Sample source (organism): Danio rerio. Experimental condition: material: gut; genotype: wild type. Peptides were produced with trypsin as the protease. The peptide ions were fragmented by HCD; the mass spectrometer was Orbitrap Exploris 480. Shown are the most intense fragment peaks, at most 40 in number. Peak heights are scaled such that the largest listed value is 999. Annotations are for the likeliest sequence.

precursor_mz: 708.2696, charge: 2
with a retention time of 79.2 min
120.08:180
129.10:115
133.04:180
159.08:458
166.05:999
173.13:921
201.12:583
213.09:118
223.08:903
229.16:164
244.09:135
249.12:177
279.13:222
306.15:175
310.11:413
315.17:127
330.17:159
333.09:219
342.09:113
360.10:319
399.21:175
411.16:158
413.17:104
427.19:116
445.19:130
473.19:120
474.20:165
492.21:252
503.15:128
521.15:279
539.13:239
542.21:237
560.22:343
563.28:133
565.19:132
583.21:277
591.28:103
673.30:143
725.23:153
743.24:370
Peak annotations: 166.05 (y1 +M[Oxidation]); 223.08 (y2 +G); 310.11 (y3 +S); 411.16 (y4 +T); 583.21 (y6 +GD); 743.24 (y7 +C[Carbamidomethyl]); 201.12 (b2 +SL); 330.17 (b3 +E); 445.19 (b4 +D); 560.22 (b5 +D); 673.30 (b6 +I); 159.08 (y2-CH4SO); 565.19 (y6-H2O); 725.23 (y7-H2O); 427.19 (b4-H2O); 542.21 (b5-H2O); 173.13 (a2); 333.09 (int(C[Carbamidomethyl]GD)); 342.09 (int(EDD-H2O)); 360.10 (int(EDD)); 473.19 (int(LEDD)); 133.04 (Imm-C(cam))
Call: SLEDDIC[Carbamidomethyl]GDTSGM[Oxidation], very strong
Mods: carbamidomethylation on C7 and oxidation on M13
Formula: C53H86N14O27S2
Intensity explained: 71%
Cleavages seen: 10 of 12
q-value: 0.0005
Protein match: Annexin A4 isoform X1 (anxa4, A0AC58GJ28)
Location: 137-149
Observed mass: 1414.525 Da
Cleavage: one end was not made by the enzyme
Residues the ladder does not order: S1-L2, G8-D9